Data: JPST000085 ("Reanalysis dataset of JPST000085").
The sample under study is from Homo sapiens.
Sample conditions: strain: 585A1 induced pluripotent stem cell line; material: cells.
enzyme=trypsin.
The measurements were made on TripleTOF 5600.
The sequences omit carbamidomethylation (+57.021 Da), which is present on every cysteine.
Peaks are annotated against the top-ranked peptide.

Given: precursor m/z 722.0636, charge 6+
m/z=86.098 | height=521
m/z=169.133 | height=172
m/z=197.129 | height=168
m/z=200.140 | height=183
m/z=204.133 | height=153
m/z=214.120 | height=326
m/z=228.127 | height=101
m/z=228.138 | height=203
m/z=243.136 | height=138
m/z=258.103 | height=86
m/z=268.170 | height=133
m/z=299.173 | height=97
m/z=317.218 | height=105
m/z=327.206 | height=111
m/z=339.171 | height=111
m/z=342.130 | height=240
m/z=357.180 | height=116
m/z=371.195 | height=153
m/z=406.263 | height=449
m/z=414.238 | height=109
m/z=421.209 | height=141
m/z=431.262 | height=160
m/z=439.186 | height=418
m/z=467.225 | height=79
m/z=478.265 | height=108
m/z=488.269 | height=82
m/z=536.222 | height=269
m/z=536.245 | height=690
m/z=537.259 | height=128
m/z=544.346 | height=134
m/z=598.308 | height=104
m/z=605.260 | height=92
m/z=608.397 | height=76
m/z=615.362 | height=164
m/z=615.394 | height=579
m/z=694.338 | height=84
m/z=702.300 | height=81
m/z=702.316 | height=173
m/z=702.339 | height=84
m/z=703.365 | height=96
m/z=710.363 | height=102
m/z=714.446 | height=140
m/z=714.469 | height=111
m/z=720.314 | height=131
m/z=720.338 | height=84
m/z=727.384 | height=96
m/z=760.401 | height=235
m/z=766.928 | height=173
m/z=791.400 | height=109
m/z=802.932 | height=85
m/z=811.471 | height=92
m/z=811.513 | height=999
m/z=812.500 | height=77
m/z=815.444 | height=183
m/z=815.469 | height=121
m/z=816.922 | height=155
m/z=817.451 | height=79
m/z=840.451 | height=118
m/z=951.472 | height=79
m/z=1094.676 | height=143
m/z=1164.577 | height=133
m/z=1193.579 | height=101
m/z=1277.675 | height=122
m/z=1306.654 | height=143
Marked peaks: 204.133 y2 +GK | 317.218 y3 +I | 431.262 y4 +N | 544.346 y5 +L | 615.394 y6 +A | 714.446 y7 +V | 811.513 y8 +P | 406.263 y8++ | 1094.676 y11 +PSV | 766.928 y15++ | 815.444 y16++ +P | 214.120 b2 +VN | 327.206 b3 +L | 414.238 b4 +S | 1164.577 b10 | 1277.675 b11 +L | 703.365 b12++ +Q | 816.922 b14++ +NI | 169.133 VP-CO internal | 197.129 VP internal | 200.140 NL-CO internal | 228.138 NL internal | 243.136 LE internal | 268.170 PVA internal | 299.173 ALN internal | 342.130 PED internal | 357.180 QDL internal | 371.195 IQE internal | 421.209 PPPE internal | 439.186 PPED internal | 86.098 L/I immonium
Candidate peptides:
1) VNLSQDLEHQLQNIIQELNLEILPPPEDPSVPVALNIGK (prob. 90%)
PTMs: none | Elemental formula: C193H316N50O62 | Theoretical neutral mass: 4326.3111 Da | Intensity explained: 62% | Backbone bonds with an ion: 17 of 38 | Source protein: ATP-dependent RNA helicase A (DHX9, Q08211) | Residues: 276-314 | Organism: Homo sapiens | Observed mass: 4326.338 Da